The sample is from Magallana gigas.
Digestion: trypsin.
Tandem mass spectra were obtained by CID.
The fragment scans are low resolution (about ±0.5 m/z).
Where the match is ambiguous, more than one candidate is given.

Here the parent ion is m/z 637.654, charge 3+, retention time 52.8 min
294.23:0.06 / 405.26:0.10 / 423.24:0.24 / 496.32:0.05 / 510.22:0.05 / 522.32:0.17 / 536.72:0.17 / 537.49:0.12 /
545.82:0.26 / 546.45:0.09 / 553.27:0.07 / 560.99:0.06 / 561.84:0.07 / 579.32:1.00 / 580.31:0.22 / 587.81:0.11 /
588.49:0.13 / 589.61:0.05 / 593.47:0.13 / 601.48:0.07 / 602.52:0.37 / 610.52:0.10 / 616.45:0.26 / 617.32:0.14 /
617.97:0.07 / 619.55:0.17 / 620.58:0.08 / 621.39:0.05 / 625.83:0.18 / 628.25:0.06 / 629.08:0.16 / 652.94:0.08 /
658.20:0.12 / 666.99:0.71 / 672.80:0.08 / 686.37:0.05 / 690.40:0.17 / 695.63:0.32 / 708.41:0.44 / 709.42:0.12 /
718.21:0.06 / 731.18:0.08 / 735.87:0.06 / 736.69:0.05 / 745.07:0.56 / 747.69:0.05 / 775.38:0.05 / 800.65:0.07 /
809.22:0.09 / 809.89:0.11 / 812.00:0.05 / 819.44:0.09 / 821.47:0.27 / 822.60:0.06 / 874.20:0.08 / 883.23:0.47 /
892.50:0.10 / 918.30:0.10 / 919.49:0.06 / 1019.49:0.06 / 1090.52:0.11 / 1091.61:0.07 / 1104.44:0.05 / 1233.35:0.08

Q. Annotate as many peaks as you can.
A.
y2 294.23
y3-H2O 405.26
y3 423.24
b9(2+) 510.22
y4 522.32
b10-H2O(2+) 536.72
b10(2+) or y15(3+) 545.82
y5 579.32
y5 isotope 580.31
b11-H2O(2+) 593.47
b11(2+) 602.52
b12(2+) 666.99
b13-H2O(2+) 686.37
b6 690.40
b13(2+) 695.63
y6 708.41
y6 isotope 709.42
b14(2+) 745.07
b7 819.44
y7 821.47
y7 isotope 822.60
b16(2+) 883.23
y8 892.50
b9 1019.49
b10 1090.52
b10 isotope 1091.61

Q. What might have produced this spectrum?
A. FEDKAVEVTALEGVEM[Oxidation]K (confident, 99%)

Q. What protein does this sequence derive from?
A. ATP synthase-coupling factor 6, mitochondrial (A0A8W8L2N3), residues 111 to 127 (not unique: other genes encoding it, 1).

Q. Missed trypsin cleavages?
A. Missed cleavage count: 1; located after K4.